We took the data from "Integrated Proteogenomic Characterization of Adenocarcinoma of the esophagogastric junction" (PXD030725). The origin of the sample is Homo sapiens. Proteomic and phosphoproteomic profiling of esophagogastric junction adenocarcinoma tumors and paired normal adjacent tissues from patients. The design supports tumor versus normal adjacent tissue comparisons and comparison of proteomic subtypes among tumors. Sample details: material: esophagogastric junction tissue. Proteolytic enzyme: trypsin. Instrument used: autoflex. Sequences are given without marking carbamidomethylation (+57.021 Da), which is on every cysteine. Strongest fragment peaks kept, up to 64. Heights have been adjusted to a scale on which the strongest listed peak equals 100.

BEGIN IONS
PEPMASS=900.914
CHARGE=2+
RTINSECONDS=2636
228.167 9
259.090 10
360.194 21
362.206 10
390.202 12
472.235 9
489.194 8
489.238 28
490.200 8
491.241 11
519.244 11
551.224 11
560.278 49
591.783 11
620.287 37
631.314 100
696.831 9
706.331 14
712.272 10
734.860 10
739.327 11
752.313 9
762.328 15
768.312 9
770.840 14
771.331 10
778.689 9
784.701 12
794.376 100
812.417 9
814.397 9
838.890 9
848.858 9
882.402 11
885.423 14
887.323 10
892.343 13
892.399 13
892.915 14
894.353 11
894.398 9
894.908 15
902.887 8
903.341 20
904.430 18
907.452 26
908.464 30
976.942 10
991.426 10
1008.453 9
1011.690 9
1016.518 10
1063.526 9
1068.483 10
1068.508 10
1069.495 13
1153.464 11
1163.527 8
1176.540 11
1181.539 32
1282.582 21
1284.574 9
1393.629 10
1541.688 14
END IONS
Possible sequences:
#1 FLEETNCLYAAEGQR (0.99)
Modifications: only the fixed ones
Elemental formula: C77H117N21O27S
Monoisotopic mass: 1799.8148 Da
Bond coverage: 10 of 14
Species: Homo sapiens
Fragment matches: int(EE) = 259.09; y(3) = 360.19; a(3) = 362.21; b(3) = 390.20; y(4) = 489.24; b(4) = 519.24; int(NCLY) = 551.22; y(5) = 560.28; b(5) = 620.29; y(6) = 631.31; y(13)-NH3^2+ = 762.33; y(13)^2+ = 770.84; y(7) = 794.38; precursor-NH3^2+ = 892.40; b(7) = 894.35; y(8) = 907.45; b(9)-NH3 = 1153.46; y(10)-H2O = 1163.53; y(10) = 1181.54; y(11) = 1282.58; y(12)-H2O = 1393.63